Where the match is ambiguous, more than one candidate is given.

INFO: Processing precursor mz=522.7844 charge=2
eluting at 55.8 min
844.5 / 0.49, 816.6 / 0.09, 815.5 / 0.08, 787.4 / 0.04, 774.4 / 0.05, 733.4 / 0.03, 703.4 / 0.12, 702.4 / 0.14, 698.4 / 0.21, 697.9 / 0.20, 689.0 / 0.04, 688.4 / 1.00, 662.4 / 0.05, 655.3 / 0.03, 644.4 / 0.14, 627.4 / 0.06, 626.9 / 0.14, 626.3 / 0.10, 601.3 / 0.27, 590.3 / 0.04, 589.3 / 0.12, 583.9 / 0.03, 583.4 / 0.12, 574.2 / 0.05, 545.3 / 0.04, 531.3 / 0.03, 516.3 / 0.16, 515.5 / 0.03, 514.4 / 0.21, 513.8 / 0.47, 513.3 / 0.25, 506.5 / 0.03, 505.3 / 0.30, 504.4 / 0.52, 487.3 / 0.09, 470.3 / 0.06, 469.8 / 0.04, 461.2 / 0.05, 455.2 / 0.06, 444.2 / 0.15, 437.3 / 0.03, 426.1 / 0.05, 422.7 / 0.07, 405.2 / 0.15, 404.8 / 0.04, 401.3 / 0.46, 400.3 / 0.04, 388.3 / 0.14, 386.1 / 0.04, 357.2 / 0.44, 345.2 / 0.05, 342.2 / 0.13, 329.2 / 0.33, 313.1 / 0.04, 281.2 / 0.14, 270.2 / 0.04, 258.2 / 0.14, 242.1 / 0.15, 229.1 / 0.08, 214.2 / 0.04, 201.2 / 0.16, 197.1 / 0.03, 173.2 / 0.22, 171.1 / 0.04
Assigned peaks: 401.3 [y3] | 601.3 [y5] | 688.4 [y6] | 787.4 [y7] | 844.5 [y8] | 422.7 [y8 2+] | 201.2 [b2] | 258.2 [b3] | 357.2 [b4] | 444.2 [b5] | 531.3 [b6] | 644.4 [b7] | 513.3 [b6-H2O] | 626.3 [b7-H2O] | 173.2 [a2] | 329.2 [a4] | 513.8 [prec-H2O 2+]
Top hit: SLGVSSLPER
Confidence: 99%
Monoisotopic mass: 1043.5611 Da
Error: -6.6 ppm
Matched intensity: 52%
Bonds covered: 6 of 9
Source protein: Methyltransferase FkbM domain-containing protein (AB1Y20_007468, A0AB34IYP6)
Observed mass: 1043.554 Da
Residues the ladder does not order: S1-L2, P8-R10

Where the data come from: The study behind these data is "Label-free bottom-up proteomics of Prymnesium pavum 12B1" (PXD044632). Organism(s): Prymnesium parvum. The enzyme used for digestion was trypsin. Fragmentation by CID; spectra measured on Orbitrap Fusion. The fragment scans are low resolution (about ±0.5 m/z).